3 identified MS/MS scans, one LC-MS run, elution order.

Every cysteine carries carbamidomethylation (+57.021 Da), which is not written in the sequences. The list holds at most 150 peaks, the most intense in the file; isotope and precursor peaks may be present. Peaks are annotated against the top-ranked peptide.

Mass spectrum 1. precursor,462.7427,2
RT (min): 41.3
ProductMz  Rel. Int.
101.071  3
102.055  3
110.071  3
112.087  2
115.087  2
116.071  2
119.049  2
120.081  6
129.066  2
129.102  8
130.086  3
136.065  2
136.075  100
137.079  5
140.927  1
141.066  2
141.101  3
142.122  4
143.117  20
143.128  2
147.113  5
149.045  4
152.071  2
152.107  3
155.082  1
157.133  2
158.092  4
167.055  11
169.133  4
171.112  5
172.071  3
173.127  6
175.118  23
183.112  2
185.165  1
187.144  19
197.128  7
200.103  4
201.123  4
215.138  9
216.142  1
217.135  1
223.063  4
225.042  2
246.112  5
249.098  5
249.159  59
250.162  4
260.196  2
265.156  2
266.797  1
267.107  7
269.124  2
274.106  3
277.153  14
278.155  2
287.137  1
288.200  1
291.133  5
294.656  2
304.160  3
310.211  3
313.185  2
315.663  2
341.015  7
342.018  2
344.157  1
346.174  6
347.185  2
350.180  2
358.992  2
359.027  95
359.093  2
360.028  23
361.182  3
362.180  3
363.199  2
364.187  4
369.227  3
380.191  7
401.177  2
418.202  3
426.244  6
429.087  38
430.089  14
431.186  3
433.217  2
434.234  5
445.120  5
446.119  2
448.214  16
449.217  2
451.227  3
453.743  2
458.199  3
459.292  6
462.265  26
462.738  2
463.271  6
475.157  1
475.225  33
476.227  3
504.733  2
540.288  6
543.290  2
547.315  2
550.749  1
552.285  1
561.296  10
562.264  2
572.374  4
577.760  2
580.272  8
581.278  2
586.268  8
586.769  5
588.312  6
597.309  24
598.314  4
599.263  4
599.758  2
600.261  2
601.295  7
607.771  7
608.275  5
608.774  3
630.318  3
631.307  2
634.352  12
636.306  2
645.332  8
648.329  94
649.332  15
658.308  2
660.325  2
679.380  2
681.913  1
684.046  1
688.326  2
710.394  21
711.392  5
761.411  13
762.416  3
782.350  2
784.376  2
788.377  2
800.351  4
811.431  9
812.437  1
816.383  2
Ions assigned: [(175.118, "y1"), (304.160, "y2"), (361.182, "y3"), (448.214, "y4"), (561.296, "y5"), (648.329, "y6"), (761.411, "y7"), (277.153, "b2"), (364.187, "b3"), (158.092, "y1-NH3"), (287.137, "y2-NH3"), (344.157, "y3-NH3"), (431.186, "y4-NH3"), (543.290, "y5-H2O"), (630.318, "y6-H2O"), (631.307, "y6-NH3"), (315.663, "y6-H2O²⁺"), (346.174, "b3-H2O"), (249.159, "a2"), (462.738, "precursor²⁺"), (102.055, "immonium E"), (112.087, "immonium R-NH3"), (136.075, "immonium Y"), (137.079, "immonium Y iso1"), (250.162, "a2 iso1"), (278.155, "b2 iso1"), (449.217, "y4 iso1"), (649.332, "y6 iso1"), (762.416, "y7 iso1")]
Possible identities:
* YLSISGER	firm, 99%
Theoretical neutral mass: 923.4712 Da | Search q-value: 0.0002
Probably co-isolated: LTLGNGPPR, charge 2, m/z 462.77; its peaks: b2 215.138, y4 426.244, y5 540.288, y6 597.309, y7 710.394

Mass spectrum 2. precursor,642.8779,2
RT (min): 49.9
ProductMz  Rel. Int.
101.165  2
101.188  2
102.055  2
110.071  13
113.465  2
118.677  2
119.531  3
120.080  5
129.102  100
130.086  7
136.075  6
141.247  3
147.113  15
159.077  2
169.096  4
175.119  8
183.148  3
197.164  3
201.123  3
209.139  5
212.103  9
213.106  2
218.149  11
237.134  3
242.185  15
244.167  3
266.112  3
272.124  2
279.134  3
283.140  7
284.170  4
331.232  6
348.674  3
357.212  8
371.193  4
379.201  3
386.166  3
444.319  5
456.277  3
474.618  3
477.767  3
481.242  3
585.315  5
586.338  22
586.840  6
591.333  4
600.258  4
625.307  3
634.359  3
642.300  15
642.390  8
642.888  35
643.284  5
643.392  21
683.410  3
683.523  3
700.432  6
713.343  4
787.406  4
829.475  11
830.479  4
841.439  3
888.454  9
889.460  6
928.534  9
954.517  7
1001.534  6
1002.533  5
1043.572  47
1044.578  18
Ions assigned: [(147.113, "y1"), (218.149, "y2"), (331.232, "y3"), (444.319, "y4"), (700.432, "y6"), (829.475, "y7"), (928.534, "y8"), (1043.572, "y9"), (586.338, "y10²⁺"), (242.185, "b2"), (357.212, "b3"), (456.277, "b4"), (585.315, "b5"), (841.439, "b7"), (954.517, "b8"), (477.767, "b8²⁺"), (129.102, "y1-H2O"), (130.086, "y1-NH3"), (201.123, "y2-NH3"), (683.410, "y6-NH3"), (348.674, "b6-NH3²⁺"), (634.359, "precursor-NH3²⁺"), (386.166, "internal EQQ"), (102.055, "immonium E"), (586.840, "y10²⁺ iso1"), (830.479, "y7 iso1"), (1044.578, "y9 iso1")]
Possible identities:
* LKDVEQQILAK	firm, 99%
Theoretical neutral mass: 1283.7449 Da | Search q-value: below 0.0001
Probably co-isolated: NPALTVEQFHK, charge 2, m/z 642.34; its peaks: b2 212.103, b3 283.140, y2 284.170, y6 787.406, y7 888.454, y8 1001.534

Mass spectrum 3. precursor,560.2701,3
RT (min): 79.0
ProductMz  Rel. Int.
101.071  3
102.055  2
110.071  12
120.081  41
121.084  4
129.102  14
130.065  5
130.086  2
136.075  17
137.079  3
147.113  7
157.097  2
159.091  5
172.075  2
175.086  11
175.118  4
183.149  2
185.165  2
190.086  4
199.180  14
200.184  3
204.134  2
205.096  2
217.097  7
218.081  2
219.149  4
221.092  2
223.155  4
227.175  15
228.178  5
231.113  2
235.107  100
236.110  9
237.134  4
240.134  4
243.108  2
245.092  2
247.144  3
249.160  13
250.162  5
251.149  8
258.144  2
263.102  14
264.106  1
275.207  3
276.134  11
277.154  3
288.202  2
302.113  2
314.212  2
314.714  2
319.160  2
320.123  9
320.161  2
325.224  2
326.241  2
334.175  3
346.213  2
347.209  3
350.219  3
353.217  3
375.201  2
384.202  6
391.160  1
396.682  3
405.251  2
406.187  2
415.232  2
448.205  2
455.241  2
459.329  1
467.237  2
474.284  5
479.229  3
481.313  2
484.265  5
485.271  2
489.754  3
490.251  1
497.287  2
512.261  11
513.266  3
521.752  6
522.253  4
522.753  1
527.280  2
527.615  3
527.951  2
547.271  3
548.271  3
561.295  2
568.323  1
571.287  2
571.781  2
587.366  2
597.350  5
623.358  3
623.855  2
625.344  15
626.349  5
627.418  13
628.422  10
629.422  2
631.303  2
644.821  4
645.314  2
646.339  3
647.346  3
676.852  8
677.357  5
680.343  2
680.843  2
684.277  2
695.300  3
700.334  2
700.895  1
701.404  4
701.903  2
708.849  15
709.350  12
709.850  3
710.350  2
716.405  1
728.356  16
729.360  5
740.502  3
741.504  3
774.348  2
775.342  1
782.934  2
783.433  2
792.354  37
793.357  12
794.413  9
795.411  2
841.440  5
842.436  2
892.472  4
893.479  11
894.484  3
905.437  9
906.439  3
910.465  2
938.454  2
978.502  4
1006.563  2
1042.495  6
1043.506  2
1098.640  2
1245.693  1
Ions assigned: [(147.113, "y1"), (479.229, "y4"), (695.300, "y6"), (792.354, "y7"), (396.682, "y7²⁺"), (905.437, "y8"), (1042.495, "y9"), (521.752, "y9²⁺"), (571.287, "y10²⁺"), (644.821, "y11²⁺"), (680.343, "y12²⁺"), (708.849, "y13²⁺"), (263.102, "b2"), (320.123, "b3"), (391.160, "b4"), (774.348, "b7"), (129.102, "y1-H2O"), (130.086, "y1-NH3"), (258.144, "y2-NH3"), (415.232, "y4-CH4SO"), (631.303, "y6-CH4SO"), (728.356, "y7-CH4SO"), (841.440, "y8-CH4SO"), (978.502, "y9-CH4SO"), (489.754, "y9-CH4SO²⁺"), (676.852, "y13-CH4SO²⁺"), (700.334, "y13-NH3²⁺"), (245.092, "b2-H2O"), (302.113, "b3-H2O"), (235.107, "a2"), (205.096, "internal FG"), (219.149, "internal FV-CO"), (223.155, "internal HL-CO"), (237.134, "internal VH"), (247.144, "internal FV"), (251.149, "internal HL"), (276.134, "internal FGA"), (350.219, "internal VHL"), (375.201, "internal GAFV"), (384.202, "internal FVH"), (455.241, "internal AFVH"), (497.287, "internal FVHL"), (101.071, "immonium Q"), (102.055, "immonium E"), (110.071, "immonium H"), (120.081, "immonium F"), (121.084, "immonium F iso1"), (236.110, "a2 iso1"), (264.106, "b2 iso1"), (490.251, "y9-CH4SO²⁺ iso1"), (522.253, "y9²⁺ iso1"), (522.753, "y9²⁺ iso2"), (677.357, "y13-CH4SO²⁺ iso1"), (680.843, "y12²⁺ iso1"), (709.350, "y13²⁺ iso1"), (709.850, "y13²⁺ iso2"), (710.350, "y13²⁺ iso3"), (729.360, "y7-CH4SO iso1"), (793.357, "y7 iso1"), (842.436, "y8-CH4SO iso1"), (906.439, "y8 iso1"), (1043.506, "y9 iso1")]
Possible identities:
* DFGAFVHLPSEGM[+15.9949]QK	firm, 99%
Theoretical neutral mass: 1677.7821 Da | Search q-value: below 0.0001

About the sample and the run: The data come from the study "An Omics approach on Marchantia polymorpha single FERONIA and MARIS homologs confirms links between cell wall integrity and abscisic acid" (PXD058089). Sample origin: Marchantia polymorpha. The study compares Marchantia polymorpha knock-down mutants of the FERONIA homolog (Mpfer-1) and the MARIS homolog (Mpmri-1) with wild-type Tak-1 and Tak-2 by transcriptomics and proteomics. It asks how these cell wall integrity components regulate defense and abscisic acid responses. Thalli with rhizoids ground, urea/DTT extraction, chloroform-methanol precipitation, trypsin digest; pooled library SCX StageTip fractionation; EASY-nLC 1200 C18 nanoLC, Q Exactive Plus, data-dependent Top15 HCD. Experimental condition: run type: fraction series; material: thallus with rhizoids; pooled conditions: Tak-1, Tak-2, Mpfer-1, Mpmri-1; extract: strong cation exchange fractionation; fraction: SCX fraction 8. Proteins were subjected to digestion with trypsin. These are HCD spectra acquired on Q Exactive Plus.